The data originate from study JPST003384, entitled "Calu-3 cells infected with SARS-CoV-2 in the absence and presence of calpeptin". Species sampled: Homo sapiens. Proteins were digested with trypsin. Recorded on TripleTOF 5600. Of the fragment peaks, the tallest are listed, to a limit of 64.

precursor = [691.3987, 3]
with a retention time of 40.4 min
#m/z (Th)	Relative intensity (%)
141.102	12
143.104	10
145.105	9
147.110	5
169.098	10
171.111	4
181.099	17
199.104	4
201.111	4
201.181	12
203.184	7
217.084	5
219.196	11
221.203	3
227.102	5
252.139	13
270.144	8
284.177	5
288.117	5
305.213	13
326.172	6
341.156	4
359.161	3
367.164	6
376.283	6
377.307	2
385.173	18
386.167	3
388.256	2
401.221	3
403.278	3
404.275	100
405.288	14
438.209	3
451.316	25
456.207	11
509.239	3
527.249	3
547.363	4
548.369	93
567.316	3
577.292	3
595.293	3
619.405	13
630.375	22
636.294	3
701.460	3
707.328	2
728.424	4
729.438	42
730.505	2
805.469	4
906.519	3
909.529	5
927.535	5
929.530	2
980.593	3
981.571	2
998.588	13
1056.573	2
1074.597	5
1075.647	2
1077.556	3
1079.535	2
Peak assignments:
mz,ion
451.316,y1
548.369,y2
619.405,y3
805.469,y5
906.519,y6
1074.597,y8
404.275,b1
630.375,b3
729.438,b4
927.535,b6
998.588,b7
909.529,b6-H2O
376.283,a1
141.102,int(AP-CO)
169.098,int(AP)
227.102,int(PE)
270.144,int(PTA)
288.117,int(ATD)
326.172,int(PEV)
385.173,int(PATD)
456.207,int(PATDA)
305.213,tag ion
Sequence: [+304.2054]-VPEVPTAPATDAAPK[+304.2054] [very strong]
Modifications: an iTRAQ 8-plex tag on the N-terminus and an iTRAQ 8-plex tag on K15
Chemical formula: C79[13C]14H154N22[15N]2O28
Bonds covered: 10 of 14
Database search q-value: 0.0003
Neutral mass: 2071.174 Da
Residues the ladder does not order: P2-E3, P5-T6, P8-A9, D11-A12